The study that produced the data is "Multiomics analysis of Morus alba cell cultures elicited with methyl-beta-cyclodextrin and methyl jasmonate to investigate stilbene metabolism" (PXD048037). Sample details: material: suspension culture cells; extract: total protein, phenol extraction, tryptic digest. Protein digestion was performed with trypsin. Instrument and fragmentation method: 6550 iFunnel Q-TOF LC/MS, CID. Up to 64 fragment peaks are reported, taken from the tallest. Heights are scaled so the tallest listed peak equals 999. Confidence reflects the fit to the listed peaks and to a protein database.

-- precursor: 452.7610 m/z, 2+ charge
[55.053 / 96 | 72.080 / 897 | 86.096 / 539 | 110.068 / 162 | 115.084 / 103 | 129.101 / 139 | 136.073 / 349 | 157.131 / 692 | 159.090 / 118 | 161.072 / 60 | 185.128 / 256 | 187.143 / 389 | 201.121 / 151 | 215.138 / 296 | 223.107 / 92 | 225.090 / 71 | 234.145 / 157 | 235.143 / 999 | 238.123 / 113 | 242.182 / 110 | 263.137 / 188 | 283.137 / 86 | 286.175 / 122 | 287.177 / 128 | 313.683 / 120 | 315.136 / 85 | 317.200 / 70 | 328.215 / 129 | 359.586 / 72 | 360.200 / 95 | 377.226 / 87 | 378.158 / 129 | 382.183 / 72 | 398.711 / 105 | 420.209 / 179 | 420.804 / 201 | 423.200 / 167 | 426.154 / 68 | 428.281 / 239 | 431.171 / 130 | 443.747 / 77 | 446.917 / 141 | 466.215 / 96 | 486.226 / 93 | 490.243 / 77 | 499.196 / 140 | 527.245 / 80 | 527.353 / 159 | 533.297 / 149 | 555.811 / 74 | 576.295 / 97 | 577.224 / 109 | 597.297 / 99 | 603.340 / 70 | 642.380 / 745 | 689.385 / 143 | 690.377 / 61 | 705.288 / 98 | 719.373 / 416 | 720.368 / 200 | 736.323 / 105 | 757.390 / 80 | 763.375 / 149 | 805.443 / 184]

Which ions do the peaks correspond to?
* 428.281 = y4+
* 527.353 = y5+
* 642.380 = y6+
* 805.443 = y7+
* 263.137 = b2+
* 129.101 = y1-H2O+
* 235.143 = a2+
* 72.080 = V immonium
* 86.096 = L/I immonium
* 136.073 = Y immonium

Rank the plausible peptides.
1. VYDVPALK [95%]

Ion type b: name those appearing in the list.
b2.

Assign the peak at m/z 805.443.
m/z 805.443: y7+, the last 7 residues (YDVPALK), charge 1+.

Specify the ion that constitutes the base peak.
m/z 235.143 is assigned as a2+, that is, the first 2 residues (VY), charge 1+, minus CO.

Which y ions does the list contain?
y4, y5, y6 and y7.